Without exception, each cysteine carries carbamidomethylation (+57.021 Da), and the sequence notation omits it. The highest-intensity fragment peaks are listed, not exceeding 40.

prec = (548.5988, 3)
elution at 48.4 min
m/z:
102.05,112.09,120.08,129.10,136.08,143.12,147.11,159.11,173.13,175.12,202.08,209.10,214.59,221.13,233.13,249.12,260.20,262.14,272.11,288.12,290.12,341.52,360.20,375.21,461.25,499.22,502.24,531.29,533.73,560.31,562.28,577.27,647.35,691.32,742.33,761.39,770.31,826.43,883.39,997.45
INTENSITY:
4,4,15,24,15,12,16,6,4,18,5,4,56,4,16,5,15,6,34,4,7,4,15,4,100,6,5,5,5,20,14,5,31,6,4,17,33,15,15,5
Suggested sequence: M(ox)IAHN(deam)GEINSVTANR - fairly high, 85%; else MIAH(ox)N(deam)GEINSVTANR - very low, 5%
The peaks do not settle the modification site.
Chemical formula: C66H110N22O25S | Calculated mass: 1642.7733 Da | Mass error: +0.8 ppm | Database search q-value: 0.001 | Residues the ladder does not order: M1-E7, A13-N14
Ions assigned for the first candidate:
y(1) +R 175.12
y(3) +AN 360.20
y(4) +T 461.25
y(5) +V 560.31
y(6) +S 647.35
y(7) +N 761.39
b(7) 770.31
b(8) +I 883.39
b(9) +N 997.45
b(9)(2+) 499.22
b(6)-CH4SO 577.27
b(10)-H2O(2+) 533.73
a(2) 233.13
int(NS) 202.08
int(AH) 209.10
imm. E 102.05
imm. R-NH3 112.09

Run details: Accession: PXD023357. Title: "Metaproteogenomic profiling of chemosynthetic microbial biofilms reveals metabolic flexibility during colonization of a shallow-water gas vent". Recorded for this sample: organism: microbial mat metagenome (Epsilon- and Gammaproteobacteria); material: filamentous microbial biofilm; setting: shallow-water marine gas vent, about 3 m depth; extract: total protein, Laemmli buffer and urea, in-gel trypsin digest; method: label-free nanoLC-MS/MS, C18, Q Exactive HF, data-dependent acquisition. The protein sample was treated with trypsin for digestion.